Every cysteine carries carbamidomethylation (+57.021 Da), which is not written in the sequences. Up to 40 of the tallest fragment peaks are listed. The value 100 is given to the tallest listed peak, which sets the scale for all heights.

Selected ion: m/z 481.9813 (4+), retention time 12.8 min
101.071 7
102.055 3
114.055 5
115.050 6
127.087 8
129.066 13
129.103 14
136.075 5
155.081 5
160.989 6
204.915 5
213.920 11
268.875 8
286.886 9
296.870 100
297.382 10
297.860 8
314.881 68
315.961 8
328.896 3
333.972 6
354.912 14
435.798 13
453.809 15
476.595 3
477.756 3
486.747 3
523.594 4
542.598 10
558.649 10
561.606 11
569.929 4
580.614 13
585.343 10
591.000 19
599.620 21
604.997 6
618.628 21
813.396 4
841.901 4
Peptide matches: {"AGGGGGGGRYYGGGSEGGRAPK": "90%"}
Modifications: none; Chemical formula: C79H121N29O28; Calculated mass: 1923.8936 Da; Mass error: +1.3 ppm; Intensity explained: 29%; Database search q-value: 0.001; Protein: Heterogeneous nuclear ribonucleoprotein L (HNRNPL, P14866); Taxon: Homo sapiens; Residues the ladder does not order: G7-Y11, G12-E16, G17-K22
Ions assigned: 101.071 a2 | 102.055 imm(E) | 129.066 b2 | 129.103 y1-H2O | 136.075 imm(Y) | 486.747 y11^2 | 523.594 y16^3 | 542.598 y17^3 | 561.606 y18^3 | 580.614 y19^3 | 585.343 y6 | 599.620 y20^3 | 618.628 y21^3 | 813.396 y17^2 | 841.901 y18^2

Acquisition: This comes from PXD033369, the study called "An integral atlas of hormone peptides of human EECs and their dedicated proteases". organism=Homo sapiens. Human ileum-derived organoids with doxycycline-inducible NEUROG3 were differentiated into enteroendocrine cells to study prohormone processing. CRISPR-Cas9 knockouts of hormone-processing proteases (PCSK1, PCSK2, PCSK1/PCSK2, CPE, CPB1 and others) were compared with parental and wild-type sibling clones by peptidomics of intracellular lysates and stimulated secretomes, in technical triplicates. Experimental condition: genotype: CPE knockout. Prep note: protease digestion skipped. The instrument in this experiment was Orbitrap Exploris 480.